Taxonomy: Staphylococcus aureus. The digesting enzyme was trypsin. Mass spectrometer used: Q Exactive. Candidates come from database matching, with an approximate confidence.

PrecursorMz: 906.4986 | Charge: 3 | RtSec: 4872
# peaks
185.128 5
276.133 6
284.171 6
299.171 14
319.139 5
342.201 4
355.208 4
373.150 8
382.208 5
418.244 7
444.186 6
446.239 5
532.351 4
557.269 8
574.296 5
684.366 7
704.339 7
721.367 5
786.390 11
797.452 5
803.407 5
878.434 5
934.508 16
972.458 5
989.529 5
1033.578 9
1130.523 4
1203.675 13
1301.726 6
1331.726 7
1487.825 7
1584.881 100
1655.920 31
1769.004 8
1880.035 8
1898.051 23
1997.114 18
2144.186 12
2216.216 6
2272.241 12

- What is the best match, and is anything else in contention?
  1. LANFGAFVEIAPGVQGLVHISEIAHK	almost certain, 99%

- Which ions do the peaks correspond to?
  284.171 = y2; 355.208 = y3; 684.366 = y6; 797.452 = y7; 934.508 = y8; 1033.578 = y9; 1203.675 = y11; 1487.825 = y14; 1584.881 = y15; 1655.920 = y16; 1769.004 = y17; 1898.051 = y18; 1997.114 = y19; 2144.186 = y20; 2272.241 = y22; 185.128 = b2; 299.171 = b3; 446.239 = b4; 574.296 = b6; 721.367 = b7; 1880.035 = y18-H2O; 557.269 = b6-NH3; 704.339 = b7-NH3; 803.407 = b8-NH3; 418.244 = a4; 276.133 = int. FGA; 319.139 = int. NFG; 342.201 = int. VEI; 382.208 = int. PGVQ